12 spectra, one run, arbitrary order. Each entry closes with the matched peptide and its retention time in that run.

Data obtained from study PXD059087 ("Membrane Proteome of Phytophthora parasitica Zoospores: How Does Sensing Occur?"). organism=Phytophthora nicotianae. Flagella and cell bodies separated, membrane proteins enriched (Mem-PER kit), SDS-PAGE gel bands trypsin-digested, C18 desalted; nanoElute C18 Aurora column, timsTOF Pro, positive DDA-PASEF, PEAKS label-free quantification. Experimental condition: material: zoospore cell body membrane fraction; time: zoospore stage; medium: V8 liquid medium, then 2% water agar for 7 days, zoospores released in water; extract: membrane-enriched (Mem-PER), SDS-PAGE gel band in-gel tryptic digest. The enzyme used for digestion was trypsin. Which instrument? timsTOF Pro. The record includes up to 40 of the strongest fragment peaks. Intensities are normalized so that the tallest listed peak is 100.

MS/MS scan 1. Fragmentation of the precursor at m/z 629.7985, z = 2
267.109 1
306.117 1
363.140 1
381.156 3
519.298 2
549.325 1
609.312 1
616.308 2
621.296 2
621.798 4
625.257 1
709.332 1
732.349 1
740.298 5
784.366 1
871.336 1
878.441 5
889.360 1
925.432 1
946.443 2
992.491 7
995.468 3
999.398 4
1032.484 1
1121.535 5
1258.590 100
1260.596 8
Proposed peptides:
  HENPFDMQIK, 99%
Ions assigned: b_2 = 267.109, b_3-H2O = 363.140, b_3 = 381.156, y_4 = 519.298, y_5-H2O = 616.308, parent-NH3^2 = 621.296, b_6 = 740.298, b_7 = 871.336, y_7 = 878.441, y_8 = 992.491, b_8 = 999.398, y_9 = 1121.535, parent = 1258.590
Retention time: 20.9 min

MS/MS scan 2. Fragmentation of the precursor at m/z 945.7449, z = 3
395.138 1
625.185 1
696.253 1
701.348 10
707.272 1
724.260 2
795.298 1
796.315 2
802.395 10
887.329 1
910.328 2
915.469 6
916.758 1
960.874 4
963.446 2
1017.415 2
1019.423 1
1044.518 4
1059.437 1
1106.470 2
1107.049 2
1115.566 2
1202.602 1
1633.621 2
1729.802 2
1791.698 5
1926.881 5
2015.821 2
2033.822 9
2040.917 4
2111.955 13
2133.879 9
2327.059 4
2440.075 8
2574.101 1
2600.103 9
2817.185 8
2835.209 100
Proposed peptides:
  SFC(cam)DDVADPVHC(cam)TESAELTPDNLDK, 99%
Ions assigned: b_3 = 395.138, b_5 = 625.185, y_6 = 701.348, b_6 = 724.260, b_7 = 795.298, y_7 = 802.395, b_8 = 910.328, y_8 = 915.469, b_17^2 = 960.874, y_17^2 = 963.446, b_18^2 = 1017.415, y_9 = 1044.518, y_10 = 1115.566, y_11 = 1202.602, b_14 = 1633.621, b_16 = 1791.698, b_18-H2O = 2015.821, b_18 = 2033.822, y_18 = 2040.917, y_19 = 2111.955, b_23 = 2574.101, parent = 2835.209
Retention time: 29.4 min

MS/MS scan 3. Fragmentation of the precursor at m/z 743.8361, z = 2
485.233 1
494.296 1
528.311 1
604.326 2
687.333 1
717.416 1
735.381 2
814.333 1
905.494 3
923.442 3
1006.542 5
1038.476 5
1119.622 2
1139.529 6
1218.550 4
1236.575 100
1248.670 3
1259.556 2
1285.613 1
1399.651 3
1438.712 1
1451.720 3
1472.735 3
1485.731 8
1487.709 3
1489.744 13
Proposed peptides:
  SYPTDDNAEAYLK, 99%
Ions assigned: y_4 = 494.296, y_8 = 923.442, y_9 = 1038.476, y_10 = 1139.529, y_11-H2O = 1218.550, y_11 = 1236.575, y_12 = 1399.651
Retention time: 22.0 min

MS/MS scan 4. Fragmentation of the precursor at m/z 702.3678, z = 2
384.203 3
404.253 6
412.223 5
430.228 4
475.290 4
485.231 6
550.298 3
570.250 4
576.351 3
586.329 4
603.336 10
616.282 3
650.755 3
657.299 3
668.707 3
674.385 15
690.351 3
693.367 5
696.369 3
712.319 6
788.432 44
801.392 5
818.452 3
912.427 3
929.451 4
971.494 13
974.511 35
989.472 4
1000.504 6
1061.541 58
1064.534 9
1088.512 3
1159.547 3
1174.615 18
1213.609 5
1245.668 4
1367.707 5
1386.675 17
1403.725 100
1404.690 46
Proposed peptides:
  TGAISWNAQASAVK, 99%
Ions assigned: y_4 = 404.253, b_5-H2O = 412.223, b_5 = 430.228, y_5 = 475.290, y_6-NH3 = 586.329, y_7 = 674.385, parent-H2O^2 = 693.367, y_8 = 788.432, b_8 = 801.392, b_9-NH3 = 912.427, b_9 = 929.451, y_9 = 974.511, b_10 = 1000.504, y_10 = 1061.541, y_11 = 1174.615, y_12 = 1245.668, parent = 1403.725
Retention time: 20.8 min

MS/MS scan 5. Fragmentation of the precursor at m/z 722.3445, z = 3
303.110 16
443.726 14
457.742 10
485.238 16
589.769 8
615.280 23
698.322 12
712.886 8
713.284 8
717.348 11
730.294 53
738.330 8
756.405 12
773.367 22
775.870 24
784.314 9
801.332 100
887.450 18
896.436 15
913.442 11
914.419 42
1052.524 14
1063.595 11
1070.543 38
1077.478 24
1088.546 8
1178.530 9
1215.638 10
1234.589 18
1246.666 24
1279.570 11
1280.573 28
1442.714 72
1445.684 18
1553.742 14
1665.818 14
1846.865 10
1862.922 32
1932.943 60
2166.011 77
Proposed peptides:
  C(cam)AAAQLTGITTYLADGNC(cam)HK, 99%
Ions assigned: b_3 = 303.110, y_10^2 = 589.769, b_7-H2O = 698.322, y_6 = 730.294, b_8 = 773.367, y_14^2 = 775.870, y_7-NH3 = 784.314, y_7 = 801.332, y_16-H2O^2 = 887.450, y_16^2 = 896.436, y_8 = 914.419, b_11-H2O = 1070.543, y_9 = 1077.478, b_11 = 1088.546, y_10 = 1178.530, b_12-NH3 = 1234.589, y_11 = 1279.570, y_17 = 1862.922
Retention time: 29.5 min

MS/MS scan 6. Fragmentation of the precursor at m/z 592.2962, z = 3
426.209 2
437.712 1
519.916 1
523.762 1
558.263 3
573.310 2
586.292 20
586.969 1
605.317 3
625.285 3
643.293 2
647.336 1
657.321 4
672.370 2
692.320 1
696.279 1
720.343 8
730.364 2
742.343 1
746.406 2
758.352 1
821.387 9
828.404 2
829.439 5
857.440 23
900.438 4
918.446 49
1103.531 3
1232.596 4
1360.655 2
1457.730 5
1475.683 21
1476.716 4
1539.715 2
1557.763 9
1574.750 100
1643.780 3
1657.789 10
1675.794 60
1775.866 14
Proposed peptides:
  VTVDKEGQPTDTLDEK, 99%
Ions assigned: y_9^2 = 523.762, parent-H2O^3 = 586.292, y_5 = 605.317, PTDTLD internal = 643.293, y_6 = 720.343, y_7 = 821.387, a_8 = 829.439, b_8 = 857.440, y_8-H2O = 900.438, y_8 = 918.446, y_10 = 1103.531, y_12 = 1360.655, y_13 = 1475.683, y_14 = 1574.750, y_15-H2O = 1657.789, y_15 = 1675.794
Retention time: 12.2 min

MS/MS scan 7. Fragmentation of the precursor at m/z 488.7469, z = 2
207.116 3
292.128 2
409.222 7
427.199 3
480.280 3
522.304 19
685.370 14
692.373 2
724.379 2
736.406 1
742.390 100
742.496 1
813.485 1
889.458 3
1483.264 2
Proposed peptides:
  SFGYIFSR, 99%
Ions assigned: a_2 = 207.116, b_3 = 292.128, y_3 = 409.222, y_4 = 522.304, y_5 = 685.370, y_6-H2O = 724.379, y_6 = 742.390, y_7 = 889.458
Retention time: 29.2 min

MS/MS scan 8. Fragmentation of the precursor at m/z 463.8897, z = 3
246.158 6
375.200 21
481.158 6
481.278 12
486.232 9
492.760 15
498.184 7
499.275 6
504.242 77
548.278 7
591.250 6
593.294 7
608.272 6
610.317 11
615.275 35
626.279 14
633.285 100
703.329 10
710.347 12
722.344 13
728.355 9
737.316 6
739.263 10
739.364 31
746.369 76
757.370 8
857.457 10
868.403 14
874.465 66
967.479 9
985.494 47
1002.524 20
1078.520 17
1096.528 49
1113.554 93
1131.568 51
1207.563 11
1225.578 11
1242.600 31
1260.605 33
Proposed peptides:
  EEEQKLEEEAR, 99%
Ions assigned: y_2 = 246.158, y_3 = 375.200, y_4-H2O = 486.232, y_8-H2O^2 = 492.760, b_4-H2O = 498.184, y_4 = 504.242, b_10^2 = 608.272, y_5-H2O = 615.275, b_5-H2O = 626.279, y_5 = 633.285, y_6-H2O = 728.355, b_6-H2O = 739.364, y_6 = 746.369, b_6 = 757.370, b_7-H2O = 868.403, y_7 = 874.465, y_8-NH3 = 985.494, y_8 = 1002.524, y_9-H2O = 1113.554, y_9 = 1131.568, y_10-H2O = 1242.600, y_10 = 1260.605
Retention time: 9.2 min

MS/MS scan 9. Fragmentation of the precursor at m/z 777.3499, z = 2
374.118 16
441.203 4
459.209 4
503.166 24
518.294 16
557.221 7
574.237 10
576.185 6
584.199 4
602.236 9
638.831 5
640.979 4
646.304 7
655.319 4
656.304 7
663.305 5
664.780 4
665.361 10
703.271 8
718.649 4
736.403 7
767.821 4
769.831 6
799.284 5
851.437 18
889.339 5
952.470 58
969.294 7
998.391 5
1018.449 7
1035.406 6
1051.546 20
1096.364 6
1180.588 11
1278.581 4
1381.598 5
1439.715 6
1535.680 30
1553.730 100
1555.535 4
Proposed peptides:
  DEEEVTDAFGNVTK, 99%
Ions assigned: b_3 = 374.118, EEVT internal = 459.209, b_4 = 503.166, y_5 = 518.294, a_5 = 574.237, b_5 = 602.236, y_12-H2O^2 = 646.304, y_12^2 = 655.319, y_6 = 665.361, b_6 = 703.271, y_7 = 736.403, y_8 = 851.437, b_8 = 889.339, y_9 = 952.470, y_10 = 1051.546, y_11 = 1180.588
Retention time: 27.5 min

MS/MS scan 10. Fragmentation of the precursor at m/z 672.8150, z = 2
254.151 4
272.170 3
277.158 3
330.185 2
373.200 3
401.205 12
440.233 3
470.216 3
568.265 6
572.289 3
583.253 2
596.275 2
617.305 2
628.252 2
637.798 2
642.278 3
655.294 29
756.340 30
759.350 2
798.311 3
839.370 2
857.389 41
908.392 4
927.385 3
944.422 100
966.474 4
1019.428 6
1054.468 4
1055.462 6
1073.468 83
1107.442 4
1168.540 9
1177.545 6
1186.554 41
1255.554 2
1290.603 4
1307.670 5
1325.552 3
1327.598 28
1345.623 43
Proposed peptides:
  ASIESTTSEYEK, 99%
Ions assigned: b_3-H2O = 254.151, b_4 = 401.205, y_4 = 568.265, y_5 = 655.294, y_6 = 756.340, b_8-H2O = 759.350, y_7-H2O = 839.370, y_7 = 857.389, y_8-NH3 = 927.385, y_8 = 944.422, y_9-H2O = 1055.462, y_9 = 1073.468, y_10-H2O = 1168.540, y_10 = 1186.554
Retention time: 12.4 min

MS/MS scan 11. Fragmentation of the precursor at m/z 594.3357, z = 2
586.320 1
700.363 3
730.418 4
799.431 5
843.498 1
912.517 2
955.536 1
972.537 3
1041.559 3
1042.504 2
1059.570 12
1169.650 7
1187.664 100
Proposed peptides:
  KSEIGANVIEK, 99%
Ions assigned: b_6 = 586.320, b_7 = 700.363, b_8 = 799.431, y_8 = 843.498, b_9 = 912.517, y_9 = 972.537, b_10 = 1041.559, y_10 = 1059.570, parent = 1187.664
Retention time: 11.1 min

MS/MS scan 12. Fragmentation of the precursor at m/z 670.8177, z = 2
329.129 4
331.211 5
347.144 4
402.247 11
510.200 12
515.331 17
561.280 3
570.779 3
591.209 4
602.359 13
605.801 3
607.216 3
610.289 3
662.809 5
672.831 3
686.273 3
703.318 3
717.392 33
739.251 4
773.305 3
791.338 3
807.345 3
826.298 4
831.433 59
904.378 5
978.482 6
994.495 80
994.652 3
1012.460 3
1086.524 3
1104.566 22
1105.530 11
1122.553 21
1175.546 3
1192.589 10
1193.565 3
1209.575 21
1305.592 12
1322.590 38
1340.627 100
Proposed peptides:
  MSQYNDSIAGVR, 99%
Ions assigned: b_3-H2O = 329.129, y_3 = 331.211, b_3 = 347.144, y_4 = 402.247, b_4 = 510.200, y_5 = 515.331, y_6 = 602.359, b_5-NH3 = 607.216, y_7 = 717.392, b_7 = 826.298, y_8 = 831.433, y_9 = 994.495, y_10-NH3 = 1105.530, y_10 = 1122.553, y_11 = 1209.575, parent = 1340.627
Retention time: 16.4 min